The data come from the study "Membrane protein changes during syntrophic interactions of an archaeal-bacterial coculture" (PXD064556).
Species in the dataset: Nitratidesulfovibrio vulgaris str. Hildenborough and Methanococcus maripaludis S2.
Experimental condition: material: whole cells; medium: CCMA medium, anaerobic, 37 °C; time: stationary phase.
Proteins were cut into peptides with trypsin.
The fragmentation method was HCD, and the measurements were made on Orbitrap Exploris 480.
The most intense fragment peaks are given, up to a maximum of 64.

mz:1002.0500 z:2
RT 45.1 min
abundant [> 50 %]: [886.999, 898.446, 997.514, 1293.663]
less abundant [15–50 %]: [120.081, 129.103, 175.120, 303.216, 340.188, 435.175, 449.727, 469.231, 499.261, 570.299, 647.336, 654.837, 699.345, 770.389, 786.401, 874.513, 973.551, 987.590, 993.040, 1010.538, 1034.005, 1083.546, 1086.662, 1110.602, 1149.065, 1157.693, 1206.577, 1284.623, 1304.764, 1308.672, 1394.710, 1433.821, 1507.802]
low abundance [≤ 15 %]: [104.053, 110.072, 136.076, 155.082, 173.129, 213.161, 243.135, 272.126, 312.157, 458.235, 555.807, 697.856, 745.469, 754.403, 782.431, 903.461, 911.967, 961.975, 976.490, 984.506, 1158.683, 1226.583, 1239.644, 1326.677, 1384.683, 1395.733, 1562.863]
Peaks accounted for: y6+ (745.469); y7+ +E (874.513); y8+ +L (987.590); y9+ +V (1086.662); y10+ +A (1157.693); y11+ +F (1304.764); y12+ +E (1433.821); y13+ +E (1562.863); y15++ +PL (886.999); y1-H2O+ (129.103); precursor-H2O++ (993.040); internal PLE (340.188); internal PLEE (469.231); immonium F (120.081)
Sequences that fit: {"ETPLEEFAVLESLRELK": 0.99}
Calculated monoisotopic mass: 2002.0623 Da; Explained intensity: 27%; Source protein: Siroheme decarboxylase beta subunit (ahbB, Q725I2); Position in protein: 137-153; Protein's organism: Nitratidesulfovibrio vulgaris; Residues whose order the peaks leave open: E1-T2, P3-L4, S12-K17